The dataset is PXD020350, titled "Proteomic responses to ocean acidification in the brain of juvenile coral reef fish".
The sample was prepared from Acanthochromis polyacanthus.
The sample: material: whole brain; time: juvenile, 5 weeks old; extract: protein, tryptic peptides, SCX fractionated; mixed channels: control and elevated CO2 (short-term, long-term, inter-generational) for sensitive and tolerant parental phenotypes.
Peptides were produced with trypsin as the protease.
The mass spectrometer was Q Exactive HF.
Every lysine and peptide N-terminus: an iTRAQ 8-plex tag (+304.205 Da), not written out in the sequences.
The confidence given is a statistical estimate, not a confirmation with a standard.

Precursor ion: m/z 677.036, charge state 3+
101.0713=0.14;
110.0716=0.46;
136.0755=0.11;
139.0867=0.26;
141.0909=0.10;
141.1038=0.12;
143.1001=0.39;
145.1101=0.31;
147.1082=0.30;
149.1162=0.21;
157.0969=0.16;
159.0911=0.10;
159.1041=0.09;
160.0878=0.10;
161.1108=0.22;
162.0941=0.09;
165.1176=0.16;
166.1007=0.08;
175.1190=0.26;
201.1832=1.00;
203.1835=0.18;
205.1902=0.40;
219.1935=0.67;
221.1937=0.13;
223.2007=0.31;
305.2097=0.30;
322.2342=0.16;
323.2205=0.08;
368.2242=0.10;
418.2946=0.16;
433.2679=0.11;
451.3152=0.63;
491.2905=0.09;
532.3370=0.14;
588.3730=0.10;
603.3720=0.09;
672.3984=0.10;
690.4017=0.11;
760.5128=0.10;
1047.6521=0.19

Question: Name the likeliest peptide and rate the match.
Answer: GAVASVQFDDFHK
ID confidence: very strong, 99%

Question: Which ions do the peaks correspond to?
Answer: 101.07 -> Imm-Q, 110.07 -> Imm-H, 305.21 -> intact tag, 368.22 -> y3++, 433.27 -> b2+, 451.32 -> y1+, 532.34 -> b3+, 588.37 -> y2+, 603.37 -> b4+, 672.40 -> b5-H2O+, 690.40 -> b5+

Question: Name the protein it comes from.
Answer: Major vault protein (A0A3Q1G904), residues 610 to 622.